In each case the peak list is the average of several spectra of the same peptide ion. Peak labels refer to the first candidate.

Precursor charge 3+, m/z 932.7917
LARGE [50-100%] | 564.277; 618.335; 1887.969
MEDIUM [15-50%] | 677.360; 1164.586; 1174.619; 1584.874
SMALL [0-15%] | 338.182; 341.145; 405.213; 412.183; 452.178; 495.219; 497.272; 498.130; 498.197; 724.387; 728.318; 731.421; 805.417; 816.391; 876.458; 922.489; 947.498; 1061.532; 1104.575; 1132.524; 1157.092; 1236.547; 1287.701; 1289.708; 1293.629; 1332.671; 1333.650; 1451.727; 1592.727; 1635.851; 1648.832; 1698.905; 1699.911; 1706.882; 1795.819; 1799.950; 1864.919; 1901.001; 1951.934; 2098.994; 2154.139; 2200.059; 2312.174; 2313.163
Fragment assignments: y4 at 564.277; y14 at 1584.874; y5 at 677.360; y10 at 1174.619; y15 M+1 at 1699.911; y9 at 1061.532; y7 at 876.458; internal PQD at 341.145; y2 at 338.182; y11 at 1287.701; y15 at 1698.905; y6 at 805.417; y16 at 1799.950; b6-NH3 at 728.318; y8 at 947.498; b3 at 405.213; b7 at 816.391; internal PQDA at 412.183
Rank 1: LYQPQDAT[Phospho]TNPSLILNAAQIPEYR 65%; LYQPQDATT[Phospho]NPSLILNAAQIPEYR 25%; LYQPQDATTNPS[Phospho]LILNAAQIPEYR 5%
The fragments leave the site open.

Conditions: Species of origin: Escherichia coli. Fragmentation = HCD.